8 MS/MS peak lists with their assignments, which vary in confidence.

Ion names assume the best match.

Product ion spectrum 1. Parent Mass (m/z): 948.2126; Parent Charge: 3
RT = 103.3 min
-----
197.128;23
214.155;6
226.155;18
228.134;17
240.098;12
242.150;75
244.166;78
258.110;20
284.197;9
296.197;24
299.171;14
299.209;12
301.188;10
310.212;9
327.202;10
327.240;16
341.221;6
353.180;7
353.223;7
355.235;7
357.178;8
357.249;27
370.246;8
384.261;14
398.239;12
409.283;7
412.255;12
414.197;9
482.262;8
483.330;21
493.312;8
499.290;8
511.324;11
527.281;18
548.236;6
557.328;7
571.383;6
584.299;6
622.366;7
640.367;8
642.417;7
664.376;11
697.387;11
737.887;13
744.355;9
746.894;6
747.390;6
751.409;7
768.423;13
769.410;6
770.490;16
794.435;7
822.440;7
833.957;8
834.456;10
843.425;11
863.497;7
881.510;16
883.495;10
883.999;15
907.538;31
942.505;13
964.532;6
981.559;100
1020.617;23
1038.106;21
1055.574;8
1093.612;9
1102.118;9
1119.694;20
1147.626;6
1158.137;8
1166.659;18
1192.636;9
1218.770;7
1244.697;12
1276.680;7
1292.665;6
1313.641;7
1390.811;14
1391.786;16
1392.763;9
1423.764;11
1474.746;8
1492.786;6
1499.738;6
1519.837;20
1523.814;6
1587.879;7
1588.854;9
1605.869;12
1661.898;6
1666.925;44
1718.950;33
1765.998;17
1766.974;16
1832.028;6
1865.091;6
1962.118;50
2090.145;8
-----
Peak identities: 244.166 y2 +PK; 357.249 y3 +L; 571.383 y5 +TI; 642.417 y6 +A; 770.490 y7 +Q; 907.538 y8 +H; 1020.617 y9 +L; 1119.694 y10 +V; 1218.770 y11 +V; 1390.811 y12 +D[Carbamidomethyl]; 1519.837 y13 +E; 1666.925 y14 +F; 833.957 y14++; 1765.998 y15 +V; 883.495 y15++; 1962.118 y17 +PV; 981.559 y17++; 1038.106 y18++ +L; 1102.118 y19++ +Q; 1166.659 y20++ +E; 1244.697 y22++ +GV; 242.150 b3 +ALG; 355.235 b4 +L; 412.255 b5 +G; 511.324 b6 +V; 640.367 b7 +E; 768.423 b8 +Q; 881.510 b9 +L; 226.155 y2-H2O; 1093.612 y19-NH3++; 1158.137 y20-NH3++; 493.312 b6-H2O; 622.366 b7-H2O; 751.409 b8-NH3; 863.497 b9-H2O; 214.155 a3; 327.240 a4; 384.261 a5; 483.330 a6; 197.128 internal PV; 228.134 internal GLG; 240.098 internal EQ-H2O; 258.110 internal EQ; 284.197 internal LGL; 296.197 internal PVV; 310.212 internal LPV; 327.202 internal GLGV; 341.221 internal LGLG; 357.178 internal VEQ; 409.283 internal LPVV; 414.197 internal GVEQ; 548.236 internal VFED[Carbamidomethyl]; 744.355 internal PVVFED[Carbamidomethyl]; 834.456 y14++ M+1; 883.999 y15++ M+1
Suggested sequence: ALGLGVEQLPVVFED[Carbamidomethyl]VVLHQATILPK (prob. 85%)
Monoisotopic mass: 2841.6004 Da
Bonds covered: 20 of 25
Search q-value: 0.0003
Residues the ladder does not order: A1-G3, P10-V11, T22-I23, P25-K26

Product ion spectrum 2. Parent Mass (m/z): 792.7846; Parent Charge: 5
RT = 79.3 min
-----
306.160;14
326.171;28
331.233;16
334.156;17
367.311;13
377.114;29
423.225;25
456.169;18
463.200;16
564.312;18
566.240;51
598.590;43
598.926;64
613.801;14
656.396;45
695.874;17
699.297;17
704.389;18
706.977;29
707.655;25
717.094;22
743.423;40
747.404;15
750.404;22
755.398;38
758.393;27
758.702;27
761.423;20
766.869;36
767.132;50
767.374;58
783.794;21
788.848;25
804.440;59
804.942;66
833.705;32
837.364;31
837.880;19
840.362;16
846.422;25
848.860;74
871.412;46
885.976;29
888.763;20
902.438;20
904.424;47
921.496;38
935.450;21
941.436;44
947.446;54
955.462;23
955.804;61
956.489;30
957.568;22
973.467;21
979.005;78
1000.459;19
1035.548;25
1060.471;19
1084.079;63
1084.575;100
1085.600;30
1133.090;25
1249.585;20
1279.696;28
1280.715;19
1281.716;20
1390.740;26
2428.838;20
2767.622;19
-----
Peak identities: none made
Suggested sequence: no confident match

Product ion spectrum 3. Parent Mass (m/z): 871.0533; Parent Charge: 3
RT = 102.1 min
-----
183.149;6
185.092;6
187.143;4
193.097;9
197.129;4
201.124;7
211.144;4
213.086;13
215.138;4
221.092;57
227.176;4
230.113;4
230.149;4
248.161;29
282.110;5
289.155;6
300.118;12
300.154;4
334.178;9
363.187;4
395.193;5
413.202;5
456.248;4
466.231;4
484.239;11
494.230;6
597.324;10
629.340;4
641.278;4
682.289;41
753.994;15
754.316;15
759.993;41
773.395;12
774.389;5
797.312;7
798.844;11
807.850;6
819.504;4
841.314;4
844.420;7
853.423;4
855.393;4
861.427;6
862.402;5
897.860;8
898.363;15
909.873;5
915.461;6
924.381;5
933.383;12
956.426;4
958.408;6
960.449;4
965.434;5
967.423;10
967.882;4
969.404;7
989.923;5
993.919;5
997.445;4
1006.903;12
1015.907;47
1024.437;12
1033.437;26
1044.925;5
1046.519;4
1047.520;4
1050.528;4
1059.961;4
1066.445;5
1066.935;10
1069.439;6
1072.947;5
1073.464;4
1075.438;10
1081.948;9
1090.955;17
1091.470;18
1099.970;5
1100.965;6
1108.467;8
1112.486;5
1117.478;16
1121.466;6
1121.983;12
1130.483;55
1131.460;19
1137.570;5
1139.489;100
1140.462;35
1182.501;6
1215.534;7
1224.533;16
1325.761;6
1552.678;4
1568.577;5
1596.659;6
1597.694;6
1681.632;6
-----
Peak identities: 248.161 y2 +TK; 363.187 y3 +D; 494.230 y4 +M; 682.289 y6 +GM; 797.312 y7 +D; 898.363 y8 +T; 997.445 y9 +V; 1568.577 y14; 1681.632 y15 +L; 841.314 y15++; 897.860 y16++ +I; 933.383 y17++ +A; 989.923 y18++ +L; 1033.437 y19++ +S; 1090.955 y20++ +D; 1139.489 y21++ +P; 759.993 y21+++; 1224.533 y23++ +GL; 221.092 b2 +YG; 334.178 b3 +L; 230.149 y2-H2O; 1108.467 y10-H2O; 924.381 y17-H2O++; 1024.437 y19-H2O++; 1081.948 y20-H2O++; 1130.483 y21-H2O++; 1215.534 y23-H2O++; 193.097 a2; 183.149 internal LP-CO; 185.092 internal PD-CO; 201.124 internal SL; 211.144 internal LP; 213.086 internal PD; 227.176 internal IL; 282.110 internal PDS-H2O; 300.118 internal PDS; 413.202 internal LPDS; 484.239 internal PDSLA; 597.324 internal PDSLAI
Suggested sequence: YGLPDSLAILSEMGEVTDGMMDTK with a potassium ion in place of a proton (+37.956 Da) (unlocalised) (prob. 90%)

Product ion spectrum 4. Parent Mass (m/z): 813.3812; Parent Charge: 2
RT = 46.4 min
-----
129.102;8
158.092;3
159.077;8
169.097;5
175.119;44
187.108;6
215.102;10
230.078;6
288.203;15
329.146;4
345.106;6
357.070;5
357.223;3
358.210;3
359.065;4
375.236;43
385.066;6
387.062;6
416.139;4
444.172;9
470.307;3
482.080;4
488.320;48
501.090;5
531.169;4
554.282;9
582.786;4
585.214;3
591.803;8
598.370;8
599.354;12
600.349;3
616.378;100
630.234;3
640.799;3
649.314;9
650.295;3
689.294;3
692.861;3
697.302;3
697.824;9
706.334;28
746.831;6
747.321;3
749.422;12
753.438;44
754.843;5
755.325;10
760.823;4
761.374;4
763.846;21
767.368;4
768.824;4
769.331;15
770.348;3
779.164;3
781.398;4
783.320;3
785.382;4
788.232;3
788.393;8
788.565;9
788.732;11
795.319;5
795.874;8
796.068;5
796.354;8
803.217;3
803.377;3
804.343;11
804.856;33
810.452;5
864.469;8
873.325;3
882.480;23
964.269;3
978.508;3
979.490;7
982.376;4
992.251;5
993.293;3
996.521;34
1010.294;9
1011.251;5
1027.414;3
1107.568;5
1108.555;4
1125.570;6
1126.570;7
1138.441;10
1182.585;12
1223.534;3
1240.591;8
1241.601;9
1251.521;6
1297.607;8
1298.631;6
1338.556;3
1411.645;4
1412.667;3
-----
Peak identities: 175.119 y1 +R; 288.203 y2 +L; 375.236 y3 +S; 488.320 y4 +L; 616.378 y5 +Q; 753.438 y6 +H; 882.480 y7 +E; 996.521 y8 +N; 1182.585 y9 +E[Carbamidomethyl]; 591.803 y9++; 1297.607 y10 +D; 649.314 y10++; 1411.645 y11 +N; 706.334 y11++; 763.846 y12++ +D; 215.102 b2 +VD; 329.146 b3 +N; 444.172 b4 +D; 630.234 b5 +E[Carbamidomethyl]; 873.325 b7 +NE; 1138.441 b9 +HQ; 1251.521 b10 +L; 1338.556 b11 +S; 158.092 y1-NH3; 357.223 y3-H2O; 358.210 y3-NH3; 470.307 y4-H2O; 598.370 y5-H2O; 599.354 y5-NH3; 864.469 y7-H2O; 978.508 y8-H2O; 979.490 y8-NH3; 582.786 y9-H2O++; 640.799 y10-NH3++; 697.824 y11-NH3++; 754.843 y12-H2O++; 755.325 y12-NH3++; 187.108 a2; 1223.534 a10; 230.078 internal DN; 345.106 internal DND; 416.139 internal NDE[Carbamidomethyl]; 531.169 internal DNDE[Carbamidomethyl]
Suggested sequence: VDNDE[Carbamidomethyl]NEHQLSLR (prob. 70%)

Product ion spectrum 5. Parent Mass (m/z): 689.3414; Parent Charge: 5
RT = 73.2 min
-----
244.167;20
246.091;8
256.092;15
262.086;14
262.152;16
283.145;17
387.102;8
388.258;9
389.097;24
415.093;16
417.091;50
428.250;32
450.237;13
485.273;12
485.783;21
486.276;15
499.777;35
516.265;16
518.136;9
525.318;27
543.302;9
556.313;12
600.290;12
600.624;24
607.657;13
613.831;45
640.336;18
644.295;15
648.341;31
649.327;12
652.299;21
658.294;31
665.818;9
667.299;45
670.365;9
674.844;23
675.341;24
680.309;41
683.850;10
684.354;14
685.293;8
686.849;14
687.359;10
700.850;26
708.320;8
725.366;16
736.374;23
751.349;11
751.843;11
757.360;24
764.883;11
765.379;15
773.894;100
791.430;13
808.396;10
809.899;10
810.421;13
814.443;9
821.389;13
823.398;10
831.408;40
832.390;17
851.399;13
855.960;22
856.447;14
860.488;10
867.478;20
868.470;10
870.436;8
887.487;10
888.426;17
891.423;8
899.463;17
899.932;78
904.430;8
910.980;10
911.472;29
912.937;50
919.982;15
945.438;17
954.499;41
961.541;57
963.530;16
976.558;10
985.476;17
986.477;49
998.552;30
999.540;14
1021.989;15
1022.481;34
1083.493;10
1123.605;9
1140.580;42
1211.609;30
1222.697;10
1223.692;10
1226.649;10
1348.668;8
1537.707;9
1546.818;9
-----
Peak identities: 388.258 y3 +QLK; 525.318 y4 +H; 640.336 y5 +D; 867.478 y8 +GGL; 954.499 y9 +S; 1140.580 y10 +W; 1211.609 y11 +A; 1348.668 y12 +H; 674.844 y12++; 725.366 y13++ +T; 773.894 y14++ +P; 516.265 y14+++; 831.408 y15++ +D; 912.937 y16++ +Y; 986.477 y17++ +F; 1021.989 y18++ +A; 670.365 b5; 899.463 b8 +TGA; 450.237 b8++; 998.552 b9 +V; 499.777 b9++; 556.313 b10++ +L; 1226.649 b11 +D; 613.831 b11++; 700.850 b12++ +C[Propionamide]; 736.374 b13++ +A; 809.899 b14++ +F; 891.423 b15++ +Y; 764.883 y14-H2O++; 765.379 y14-NH3++; 904.430 y16-NH3++; 810.421 b7-H2O; 675.341 y12++ M+1
Suggested sequence: LKYQHTGAVLDC[Propionamide]AFYDPTHAWSGGLDHQLK (prob. 90%)
Monoisotopic mass: 3441.6564 Da
Bonds covered: 19 of 29
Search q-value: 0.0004
Residues the ladder does not order: L1-H5, T6-A8, G23-L25, Q28-K30

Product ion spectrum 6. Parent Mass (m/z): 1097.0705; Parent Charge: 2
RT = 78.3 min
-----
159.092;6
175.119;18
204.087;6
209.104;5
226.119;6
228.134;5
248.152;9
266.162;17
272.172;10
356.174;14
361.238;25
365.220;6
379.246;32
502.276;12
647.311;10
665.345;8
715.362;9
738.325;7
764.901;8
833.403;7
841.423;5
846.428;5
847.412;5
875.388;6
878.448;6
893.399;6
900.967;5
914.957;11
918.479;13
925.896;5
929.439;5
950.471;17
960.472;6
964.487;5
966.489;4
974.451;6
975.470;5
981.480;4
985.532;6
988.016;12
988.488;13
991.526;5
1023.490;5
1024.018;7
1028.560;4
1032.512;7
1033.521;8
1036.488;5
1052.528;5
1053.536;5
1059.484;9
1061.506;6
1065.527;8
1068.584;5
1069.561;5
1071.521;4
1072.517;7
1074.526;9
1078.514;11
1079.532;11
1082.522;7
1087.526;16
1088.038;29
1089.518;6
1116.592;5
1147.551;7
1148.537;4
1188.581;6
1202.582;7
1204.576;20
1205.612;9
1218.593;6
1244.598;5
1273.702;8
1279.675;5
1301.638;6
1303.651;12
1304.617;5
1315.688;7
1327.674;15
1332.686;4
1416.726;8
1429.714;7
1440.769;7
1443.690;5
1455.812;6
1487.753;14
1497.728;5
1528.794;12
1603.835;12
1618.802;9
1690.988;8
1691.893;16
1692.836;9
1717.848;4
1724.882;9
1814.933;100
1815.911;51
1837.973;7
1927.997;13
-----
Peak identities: 365.220 y3 +AFK; 502.276 y4 +H; 665.345 y5 +Y; 878.448 y7 +NV; 991.526 y8 +L; 1455.812 y12; 1724.882 y15 +D[Dehydrated]GD; 1837.973 y16 +I; 988.016 y17++ +H; 356.174 b3 +FAH; 738.325 b7; 875.388 b8 +H; 1089.518 b10 +LT; 1202.582 b11 +L; 1315.688 b12 +L; 1429.714 b13 +N; 715.362 b13++; 1528.794 b14 +V; 764.901 b14++; 846.428 b15++ +Y; 914.957 b16++ +H; 950.471 b17++ +A; 1024.018 b18++ +F; 1071.521 b10-H2O
Suggested sequence: FAHID[Dehydrated]GDHLTLLNVYHAFK (prob. 45%); FAHIDGD[Dehydrated]HLTLLNVYHAFK (prob. 45%)

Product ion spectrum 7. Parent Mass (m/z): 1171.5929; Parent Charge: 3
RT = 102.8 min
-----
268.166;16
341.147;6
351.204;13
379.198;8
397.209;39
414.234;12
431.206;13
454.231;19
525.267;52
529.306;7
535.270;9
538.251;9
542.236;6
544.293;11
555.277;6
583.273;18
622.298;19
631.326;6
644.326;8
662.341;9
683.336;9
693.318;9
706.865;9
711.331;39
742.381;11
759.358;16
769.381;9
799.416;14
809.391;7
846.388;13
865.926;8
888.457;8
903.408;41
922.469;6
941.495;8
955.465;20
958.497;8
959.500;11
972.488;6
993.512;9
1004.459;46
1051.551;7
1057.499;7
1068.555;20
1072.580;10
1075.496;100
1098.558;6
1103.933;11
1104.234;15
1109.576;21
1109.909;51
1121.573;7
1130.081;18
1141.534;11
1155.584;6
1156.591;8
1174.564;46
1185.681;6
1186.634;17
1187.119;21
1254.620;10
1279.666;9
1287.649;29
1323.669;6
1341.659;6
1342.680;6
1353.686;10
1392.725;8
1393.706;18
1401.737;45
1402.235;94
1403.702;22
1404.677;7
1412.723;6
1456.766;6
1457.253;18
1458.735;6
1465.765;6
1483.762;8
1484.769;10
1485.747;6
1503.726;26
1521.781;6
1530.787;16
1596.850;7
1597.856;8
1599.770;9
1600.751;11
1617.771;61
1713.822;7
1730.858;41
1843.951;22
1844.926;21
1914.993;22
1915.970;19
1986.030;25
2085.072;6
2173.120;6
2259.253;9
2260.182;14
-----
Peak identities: 535.270 y4; 622.298 y5 +S; 759.358 y6 +H; 846.388 y7 +S; 903.408 y8 +G; 1004.459 y9 +T; 1075.496 y10 +A; 538.251 y10++; 1174.564 y11 +V; 1287.649 y12 +L; 644.326 y12++; 1503.726 y14 +TD; 1617.771 y15 +N; 809.391 y15++; 1730.858 y16 +L; 865.926 y16++; 1843.951 y17 +L; 922.469 y17++; 1914.993 y18 +A; 1986.030 y19 +A; 993.512 y19++; 2085.072 y20 +V; 1130.081 y22++ +SS; 1186.634 y23++ +I; 1279.666 y24++ +W; 1401.737 y26++ +PF; 1465.765 y27++ +Q; 1109.576 y31+++; 341.147 b4; 454.231 b5 +L; 583.273 b6 +E; 711.331 b7 +Q; 955.465 b9 +PF; 1141.534 b10 +W; 1254.620 b11 +I; 1341.659 b12 +S; 431.206 y3-NH3; 1057.499 y10-H2O; 1599.770 y15-H2O; 1600.751 y15-NH3; 1713.822 y16-NH3; 1121.573 y22-NH3++; 1392.725 y26-H2O++; 1456.766 y27-H2O++; 1457.253 y27-NH3++; 1521.781 y28-NH3++; 693.318 b7-H2O; 555.277 a6; 683.336 a7; 268.166 internal PGL; 397.209 internal EPGL; 525.267 internal PGLEQ; 544.293 internal PFWI; 631.326 internal PFWIS; 1109.909 y31+++ M+1; 1402.235 y26++ M+1
Suggested sequence: GEPGLEQPFWISSVAALLNTDLVATGSHSSC[Carbamidomethyl]VR[Methyl] (prob. 85%)
Monoisotopic mass: 3511.7406 Da
Bonds covered: 25 of 32
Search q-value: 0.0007
Residues the ladder does not order: G1-E2, P3-G4, P8-F9, T20-D21, S30-R33

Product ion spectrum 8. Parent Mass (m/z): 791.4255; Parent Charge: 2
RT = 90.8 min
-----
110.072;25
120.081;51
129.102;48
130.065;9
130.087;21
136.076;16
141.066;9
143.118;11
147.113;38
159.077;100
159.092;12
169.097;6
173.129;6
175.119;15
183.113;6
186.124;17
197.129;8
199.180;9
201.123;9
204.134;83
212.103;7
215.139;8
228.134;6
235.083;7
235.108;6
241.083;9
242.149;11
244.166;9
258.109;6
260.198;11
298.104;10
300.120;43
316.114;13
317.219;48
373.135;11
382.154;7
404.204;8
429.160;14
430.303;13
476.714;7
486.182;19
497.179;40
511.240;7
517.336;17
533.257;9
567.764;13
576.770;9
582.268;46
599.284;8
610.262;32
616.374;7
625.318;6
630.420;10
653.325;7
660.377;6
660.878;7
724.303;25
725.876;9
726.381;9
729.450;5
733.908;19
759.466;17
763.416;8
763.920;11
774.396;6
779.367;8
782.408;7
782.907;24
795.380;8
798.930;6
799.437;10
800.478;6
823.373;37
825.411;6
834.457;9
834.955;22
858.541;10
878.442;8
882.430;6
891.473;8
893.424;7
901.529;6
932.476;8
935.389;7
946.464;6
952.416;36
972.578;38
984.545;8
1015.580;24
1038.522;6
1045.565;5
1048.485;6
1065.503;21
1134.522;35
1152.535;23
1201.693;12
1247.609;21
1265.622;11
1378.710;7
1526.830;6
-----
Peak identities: 147.113 y1 +K; 204.134 y2 +G; 317.219 y3 +L; 430.303 y4 +L; 517.336 y5 +S; 630.420 y6 +L; 759.466 y7 +E; 858.541 y8 +V; 972.578 y9 +N; 660.377 y12++ +N[Ammonia-loss]HI; 733.908 y13++ +F; 497.179 b4; 610.262 b5 +I; 724.303 b6 +N; 823.373 b7 +V; 952.416 b8 +E; 476.714 b8++; 1065.503 b9 +L; 533.257 b9++; 1152.535 b10 +S; 576.770 b10++; 1265.622 b11 +L; 1378.710 b12 +L; 129.102 y1-H2O; 130.087 y1-NH3; 186.124 y2-H2O; 935.389 b8-NH3; 1048.485 b9-NH3; 1134.522 b10-H2O; 567.764 b10-H2O++; 1247.609 b11-H2O; 235.108 a2; 582.268 a5; 795.380 a7; 782.408 prec-H2O++; 782.907 prec-NH3++; 173.129 internal LS-CO; 183.113 internal LS-H2O; 201.123 internal LS; 228.134 internal IN; 235.083 internal N[Ammonia-loss]H; 382.154 internal FN[Ammonia-loss]H; 110.072 immonium H; 120.081 immonium F; 660.878 y12++ M+1
Suggested sequence: DFN[Ammonia-loss]HINVELSLLGK (prob. 75%)

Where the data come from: This sample is of Homo sapiens origin. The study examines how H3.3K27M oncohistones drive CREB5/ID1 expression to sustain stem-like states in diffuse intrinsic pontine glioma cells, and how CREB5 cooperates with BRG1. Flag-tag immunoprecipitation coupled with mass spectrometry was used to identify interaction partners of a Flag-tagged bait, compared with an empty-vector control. The sample: material: anti-Flag immunoprecipitate from whole-cell lysate; extract: Flag affinity pull-down, SDS-PAGE gel bands. The digesting enzyme was trypsin. Setup: Q Exactive HF, HCD.